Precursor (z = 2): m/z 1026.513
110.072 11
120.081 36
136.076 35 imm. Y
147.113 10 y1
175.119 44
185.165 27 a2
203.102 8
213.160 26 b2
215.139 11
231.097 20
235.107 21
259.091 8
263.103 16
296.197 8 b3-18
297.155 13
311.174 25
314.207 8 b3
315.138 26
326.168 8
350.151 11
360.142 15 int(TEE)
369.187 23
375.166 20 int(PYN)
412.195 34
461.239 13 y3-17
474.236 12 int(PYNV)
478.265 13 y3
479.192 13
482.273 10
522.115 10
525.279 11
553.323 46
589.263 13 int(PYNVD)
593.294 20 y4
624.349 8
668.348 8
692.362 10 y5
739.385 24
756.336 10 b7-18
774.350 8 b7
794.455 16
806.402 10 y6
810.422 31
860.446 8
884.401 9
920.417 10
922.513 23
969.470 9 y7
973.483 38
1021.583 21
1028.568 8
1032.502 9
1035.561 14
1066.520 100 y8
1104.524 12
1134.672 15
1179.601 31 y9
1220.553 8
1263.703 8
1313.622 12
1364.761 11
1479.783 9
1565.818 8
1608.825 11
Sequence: VLTEESDVLPYNVDW(diox)IK
Certainty: 85%
Modified residues: dioxidation on W15
Chemical formula: C93H142N20O32
Calculated mass: 2051.0099 Da
Matched intensity: 35%
Bonds covered: 11 of 16
Observed mass: 2051.011 Da

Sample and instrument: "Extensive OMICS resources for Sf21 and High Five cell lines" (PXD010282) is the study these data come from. Organisms in this study: Spodoptera frugiperda and Trichoplusia ni. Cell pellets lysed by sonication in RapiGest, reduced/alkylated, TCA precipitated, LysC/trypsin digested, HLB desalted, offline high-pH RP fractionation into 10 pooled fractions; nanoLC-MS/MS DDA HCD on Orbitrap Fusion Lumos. The sample: strain: Sf21; material: cells; extract: tryptic peptides, high pH reversed-phase prefractionated; method: MaxQuant Andromeda peak list, HCD FTMS. Protease used: trypsin. Processing: isotope clusters collapsed and converted to charge 1; other peaks left as measured.